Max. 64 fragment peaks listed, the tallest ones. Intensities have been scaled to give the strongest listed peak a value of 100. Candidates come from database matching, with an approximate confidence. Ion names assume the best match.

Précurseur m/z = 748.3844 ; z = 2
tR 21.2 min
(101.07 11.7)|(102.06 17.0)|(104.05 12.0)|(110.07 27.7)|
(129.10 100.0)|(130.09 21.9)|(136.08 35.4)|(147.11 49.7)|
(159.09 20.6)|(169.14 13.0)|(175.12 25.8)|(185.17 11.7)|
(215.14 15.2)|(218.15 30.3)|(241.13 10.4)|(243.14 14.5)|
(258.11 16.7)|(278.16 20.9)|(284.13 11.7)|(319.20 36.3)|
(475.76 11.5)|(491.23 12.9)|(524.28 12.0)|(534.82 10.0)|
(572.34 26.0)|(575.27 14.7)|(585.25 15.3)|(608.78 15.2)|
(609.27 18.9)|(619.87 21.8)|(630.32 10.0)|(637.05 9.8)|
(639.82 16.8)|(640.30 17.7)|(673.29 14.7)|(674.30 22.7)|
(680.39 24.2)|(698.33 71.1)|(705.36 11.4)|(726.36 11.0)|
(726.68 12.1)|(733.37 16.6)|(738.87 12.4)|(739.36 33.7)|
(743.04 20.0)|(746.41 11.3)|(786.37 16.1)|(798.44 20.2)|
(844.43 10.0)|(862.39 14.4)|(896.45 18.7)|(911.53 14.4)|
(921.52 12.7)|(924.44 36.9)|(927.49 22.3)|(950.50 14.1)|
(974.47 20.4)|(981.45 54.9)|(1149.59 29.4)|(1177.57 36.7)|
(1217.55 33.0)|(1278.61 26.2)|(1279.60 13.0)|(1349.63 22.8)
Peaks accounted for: [(147.11, "y1 +K"), (218.15, "y2 +A"), (319.20, "y3 +T"), (572.34, "y6 +GPV"), (798.44, "y8 +PE"), (911.53, "y9 +I"), (585.25, "b5"), (698.33, "b6 +I"), (924.44, "b8 +PE"), (981.45, "b9 +G"), (491.23, "b9^2"), (1177.57, "b11 +PV"), (1278.61, "b12 +T"), (639.82, "b12^2"), (129.10, "y1-H2O"), (130.09, "y1-NH3"), (284.13, "internal PEG"), (101.07, "Imm-Q"), (102.06, "Imm-E"), (104.05, "Imm-M")]
Candidate peptides:
  [Gln->pyro-Glu]-QAMRDIPEGPVTAK - near certain, 99%
Monoisotopic mass: 1494.7501 Da
Precursor mass error: +2.8 ppm
Explained intensity: 45%
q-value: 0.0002

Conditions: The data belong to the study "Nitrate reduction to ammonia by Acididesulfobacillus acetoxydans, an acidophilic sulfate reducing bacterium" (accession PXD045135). The sample comes from Acididesulfobacillus acetoxydans. Experimental condition: strain: DSM 29876; material: cells; medium: anoxic basal medium with glycerol and yeast extract; time: mid-exponential phase; treatment: sulfate as electron acceptor (20 mM sulfate). The digesting enzyme was trypsin. Instrument and fragmentation method: Orbitrap Exploris 480, HCD.